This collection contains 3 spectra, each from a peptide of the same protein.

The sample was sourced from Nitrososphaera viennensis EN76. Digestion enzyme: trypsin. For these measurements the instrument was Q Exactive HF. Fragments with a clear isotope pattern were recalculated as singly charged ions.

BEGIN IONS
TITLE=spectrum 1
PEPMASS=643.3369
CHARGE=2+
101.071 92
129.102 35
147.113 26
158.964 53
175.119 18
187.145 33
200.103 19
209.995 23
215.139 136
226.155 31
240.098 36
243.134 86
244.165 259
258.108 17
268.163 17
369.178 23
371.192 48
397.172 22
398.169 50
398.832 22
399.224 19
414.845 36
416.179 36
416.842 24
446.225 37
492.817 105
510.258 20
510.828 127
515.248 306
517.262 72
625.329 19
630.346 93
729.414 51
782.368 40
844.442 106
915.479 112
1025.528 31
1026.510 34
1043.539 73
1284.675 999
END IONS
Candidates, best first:
* LEQADVLASDPK 99%
Assignments: 101.071 [imm Q] | 129.102 [y(1)-H2O] | 147.113 [y(1)] | 215.139 [a(2)] | 226.155 [y(2)-H2O] | 243.134 [b(2)] | 244.165 [y(2)] | 371.192 [b(3)] | 399.224 [int ADVL] | 446.225 [y(4)] | 517.262 [y(5)] | 630.346 [y(6)] | 729.414 [y(7)] | 844.442 [y(8)] | 915.479 [y(9)] | 1025.528 [y(10)-H2O] | 1026.510 [y(10)-NH3] | 1043.539 [y(10)]

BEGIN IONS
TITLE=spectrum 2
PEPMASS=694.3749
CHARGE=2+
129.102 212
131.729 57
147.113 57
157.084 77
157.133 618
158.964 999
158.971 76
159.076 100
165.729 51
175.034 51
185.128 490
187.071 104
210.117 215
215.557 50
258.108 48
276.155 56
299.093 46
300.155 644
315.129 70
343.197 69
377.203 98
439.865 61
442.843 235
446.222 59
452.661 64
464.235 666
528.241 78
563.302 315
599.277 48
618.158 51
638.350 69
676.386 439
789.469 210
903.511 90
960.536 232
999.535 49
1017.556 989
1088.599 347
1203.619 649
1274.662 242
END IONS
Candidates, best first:
* IADAGGNILVSTEK 99%
Assignments: 129.102 [y(1)-H2O] | 147.113 [y(1)] | 157.133 [a(2)] | 159.076 [int AD-CO] | 185.128 [b(2)] | 187.071 [int AD] | 258.108 [int ADA] | 276.155 [y(2)] | 300.155 [b(3)] | 315.129 [int ADAG] | 377.203 [y(3)] | 446.222 [y(4)-H2O] | 464.235 [y(4)] | 563.302 [y(5)] | 599.277 [b(7)] | 676.386 [y(6)] | 789.469 [y(7)] | 903.511 [y(8)] | 960.536 [y(9)] | 1017.556 [y(10)] | 1088.599 [y(11)] | 1203.619 [y(12)] | 1274.662 [y(13)]

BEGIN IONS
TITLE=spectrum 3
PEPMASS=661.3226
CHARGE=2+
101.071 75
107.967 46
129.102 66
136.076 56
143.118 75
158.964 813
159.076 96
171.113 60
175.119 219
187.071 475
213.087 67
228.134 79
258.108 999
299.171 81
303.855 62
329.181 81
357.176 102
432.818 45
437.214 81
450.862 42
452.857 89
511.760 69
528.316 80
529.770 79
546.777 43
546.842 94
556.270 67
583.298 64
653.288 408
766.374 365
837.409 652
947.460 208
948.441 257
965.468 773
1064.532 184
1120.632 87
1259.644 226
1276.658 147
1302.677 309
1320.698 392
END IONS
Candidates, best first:
* DAAVQAISEFDR 99%
Assignments: 101.071 [imm Q] | 143.118 [int AV-CO] | 159.076 [a(2)] | 171.113 [int AV] | 175.119 [y(1)] | 187.071 [b(2)] | 228.134 [int VQ] | 258.108 [b(3)] | 299.171 [int AVQ] | 329.181 [a(4)] | 357.176 [b(4)] | 437.214 [y(3)] | 556.270 [b(6)] | 653.288 [y(5)] | 766.374 [y(6)] | 837.409 [y(7)] | 947.460 [y(8)-H2O] | 948.441 [y(8)-NH3] | 965.468 [y(8)] | 1064.532 [y(9)]

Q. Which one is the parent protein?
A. histidine kinase (NVIE_021340, A0A060HSH1).

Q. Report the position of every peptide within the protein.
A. LEQADVLASDPK (88-99), DAAVQAISEFDR (116-127), IADAGGNILVSTEK (141-154).

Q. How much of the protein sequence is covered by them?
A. 38 of its 674 residues (6%).